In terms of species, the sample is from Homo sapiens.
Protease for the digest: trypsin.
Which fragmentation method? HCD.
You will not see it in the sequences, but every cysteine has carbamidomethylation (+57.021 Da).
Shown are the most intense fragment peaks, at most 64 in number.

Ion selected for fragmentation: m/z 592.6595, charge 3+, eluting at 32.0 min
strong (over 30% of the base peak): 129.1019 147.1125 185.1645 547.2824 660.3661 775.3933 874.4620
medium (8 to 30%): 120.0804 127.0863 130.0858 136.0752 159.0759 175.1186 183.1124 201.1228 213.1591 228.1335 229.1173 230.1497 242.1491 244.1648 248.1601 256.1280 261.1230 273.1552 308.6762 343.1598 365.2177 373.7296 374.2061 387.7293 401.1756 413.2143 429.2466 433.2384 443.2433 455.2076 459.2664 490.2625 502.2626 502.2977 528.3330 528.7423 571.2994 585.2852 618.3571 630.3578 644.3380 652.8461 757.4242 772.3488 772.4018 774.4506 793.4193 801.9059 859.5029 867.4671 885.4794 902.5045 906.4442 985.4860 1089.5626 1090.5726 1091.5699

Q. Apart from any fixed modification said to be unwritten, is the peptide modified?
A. Reportable modification: yes; carbamylation on the N-terminus.

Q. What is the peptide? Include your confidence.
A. (+43.01)-KTKPYIQVDIGGGQTK, probability 99%

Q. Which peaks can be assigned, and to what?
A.
ion	m/z
y1-18	129.1019
y1-17	130.0858
Y immonium	136.0752
y1	147.1125
internal DI-28	201.1228
internal QV	228.1335
internal DI	229.1173
y2-18	230.1497
internal IQ	242.1491
y2	248.1601
b2-17	256.1280
internal PY	261.1230
b2	273.1552
internal QVD	343.1598
internal PYI	374.2061
b6^2+	387.7293
y4	433.2384
b7-17^2+	443.2433
y5	490.2625
internal PYIQ	502.2626
internal KPYI	502.2977
y6	547.2824
b5-17	644.3380
y7	660.3661
b6-17	757.4242
b6	774.4506
y8	775.3933
y9	874.4620
b7-17	885.4794
b7	902.5045
y10-17	985.4860